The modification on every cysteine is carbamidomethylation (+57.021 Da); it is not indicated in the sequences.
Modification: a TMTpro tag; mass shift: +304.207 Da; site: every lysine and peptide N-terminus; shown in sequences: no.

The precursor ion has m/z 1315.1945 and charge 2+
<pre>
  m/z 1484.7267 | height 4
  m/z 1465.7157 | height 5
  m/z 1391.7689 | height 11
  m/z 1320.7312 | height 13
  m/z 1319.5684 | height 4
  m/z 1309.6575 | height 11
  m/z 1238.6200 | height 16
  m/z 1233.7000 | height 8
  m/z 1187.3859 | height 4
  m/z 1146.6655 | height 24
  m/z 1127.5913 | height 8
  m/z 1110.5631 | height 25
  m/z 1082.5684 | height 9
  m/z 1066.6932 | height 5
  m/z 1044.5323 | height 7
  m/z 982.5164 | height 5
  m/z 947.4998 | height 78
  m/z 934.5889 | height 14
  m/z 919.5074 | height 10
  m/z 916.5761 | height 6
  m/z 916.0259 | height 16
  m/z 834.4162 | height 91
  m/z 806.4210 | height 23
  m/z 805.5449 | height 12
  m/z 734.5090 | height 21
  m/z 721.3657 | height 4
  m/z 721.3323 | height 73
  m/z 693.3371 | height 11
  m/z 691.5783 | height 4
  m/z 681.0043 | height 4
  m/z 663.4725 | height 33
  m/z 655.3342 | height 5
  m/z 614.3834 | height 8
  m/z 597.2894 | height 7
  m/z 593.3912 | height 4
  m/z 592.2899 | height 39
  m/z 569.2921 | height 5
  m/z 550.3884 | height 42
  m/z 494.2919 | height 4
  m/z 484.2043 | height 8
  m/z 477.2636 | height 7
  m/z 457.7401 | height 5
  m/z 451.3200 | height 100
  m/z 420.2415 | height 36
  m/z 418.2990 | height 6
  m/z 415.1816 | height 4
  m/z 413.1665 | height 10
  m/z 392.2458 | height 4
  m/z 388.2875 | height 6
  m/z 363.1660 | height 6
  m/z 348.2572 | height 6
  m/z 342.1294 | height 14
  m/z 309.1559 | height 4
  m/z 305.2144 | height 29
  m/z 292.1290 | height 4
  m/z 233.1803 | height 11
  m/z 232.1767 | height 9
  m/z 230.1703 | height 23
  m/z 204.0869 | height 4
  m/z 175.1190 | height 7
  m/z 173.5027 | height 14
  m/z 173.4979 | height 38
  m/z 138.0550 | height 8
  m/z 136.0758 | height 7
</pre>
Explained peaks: 451.3200 y1 +K | 550.3884 y2 +V | 663.4725 y3 +L | 734.5090 y4 +A | 805.5449 y5 +A | 934.5889 y6 +E | 1146.6655 y8 +PD | 1233.7000 y9 +S | 1320.7312 y10 +S | 1391.7689 y11 +A | 420.2415 b1 +D | 477.2636 b2 +G | 592.2899 b3 +D | 721.3323 b4 +E | 834.4162 b5 +I | 947.4998 b6 +I | 1110.5631 b7 +Y | 1238.6200 b8 +Q | 1309.6575 b9 +A | 916.5761 y6-H2O | 1465.7157 b11-H2O | 392.2458 a1 | 693.3371 a4 | 806.4210 a5 | 919.5074 a6 | 1082.5684 a7 | 292.1290 internal YQ | 342.1294 internal PDE | 363.1660 internal YQA | 413.1665 internal PDEA | 415.1816 internal GDEI | 484.2043 internal PDEAA | 597.2894 internal PDEAAL | 136.0758 Imm-Y | 305.2144 intact tag
Proposed sequence: DGDEIIYQASSPDEAALVK
How sure: 99%
Molecular formula: C103[13C]14H187N23[15N]4O40; Monoisotopic mass: 2628.3780 Da; Precursor error: -1.3 ppm; Explained intensity: 78%; Precursor neutral mass: 2628.374 Da

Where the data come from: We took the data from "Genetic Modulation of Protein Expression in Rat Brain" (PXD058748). Organism(s): Rattus norvegicus. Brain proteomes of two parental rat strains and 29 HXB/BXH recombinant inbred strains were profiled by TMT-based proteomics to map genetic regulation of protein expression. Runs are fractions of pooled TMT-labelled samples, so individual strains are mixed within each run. Experimental condition: material: whole brain. The peptides come from proteins digested with trypsin. Peptides were fragmented with HCD and the spectra were recorded on Orbitrap Fusion.